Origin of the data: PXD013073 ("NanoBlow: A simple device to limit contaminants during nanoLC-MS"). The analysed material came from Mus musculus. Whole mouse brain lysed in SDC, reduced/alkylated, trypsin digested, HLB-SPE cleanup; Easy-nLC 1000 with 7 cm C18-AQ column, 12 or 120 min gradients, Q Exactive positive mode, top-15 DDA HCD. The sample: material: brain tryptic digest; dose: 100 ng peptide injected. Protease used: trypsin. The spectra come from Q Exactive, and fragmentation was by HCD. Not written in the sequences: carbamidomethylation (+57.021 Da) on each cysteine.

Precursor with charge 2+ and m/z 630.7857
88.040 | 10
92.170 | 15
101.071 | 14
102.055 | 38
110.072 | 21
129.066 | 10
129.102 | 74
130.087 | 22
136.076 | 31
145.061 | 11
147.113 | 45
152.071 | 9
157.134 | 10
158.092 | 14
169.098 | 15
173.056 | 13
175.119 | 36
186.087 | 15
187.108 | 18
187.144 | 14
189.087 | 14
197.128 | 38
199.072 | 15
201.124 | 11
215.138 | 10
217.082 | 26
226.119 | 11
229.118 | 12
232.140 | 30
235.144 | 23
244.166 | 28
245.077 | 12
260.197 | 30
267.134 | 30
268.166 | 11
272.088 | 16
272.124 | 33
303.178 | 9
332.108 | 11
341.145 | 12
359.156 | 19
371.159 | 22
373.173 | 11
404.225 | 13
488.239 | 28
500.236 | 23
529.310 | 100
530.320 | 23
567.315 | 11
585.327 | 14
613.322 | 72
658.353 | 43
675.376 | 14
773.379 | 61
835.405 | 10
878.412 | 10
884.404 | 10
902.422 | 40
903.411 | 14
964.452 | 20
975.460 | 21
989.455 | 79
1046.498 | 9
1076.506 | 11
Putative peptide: GDVSEDEPSLGR
How sure: probable
Mods: none; Molecular formula: C50H81N15O23; Calculated mass: 1259.5630 Da; Explained intensity: 37%; Backbone bonds with an ion: 8 of 11; From protein: mRNA cap guanine-N(7) methyltransferase (Rnmt, Q9D0L8); Species: Mus musculus; Measured neutral mass: 1259.557 Da; Stretches of unproven order: G1-D2, P8-L10
Explained peaks:
m/z 88.04: Imm-D
m/z 102.06: Imm-E
m/z 145.06: a2
m/z 158.09: y1-NH3
m/z 173.06: b2
m/z 175.12: y1
m/z 232.14: y2
m/z 272.12: b3
m/z 332.11: int(SED)
m/z 341.15: b4-H2O
m/z 359.16: b4
m/z 529.31: y5
m/z 658.35: y6
m/z 773.38: y7
m/z 884.40: y8-H2O
m/z 902.42: y8
m/z 989.46: y9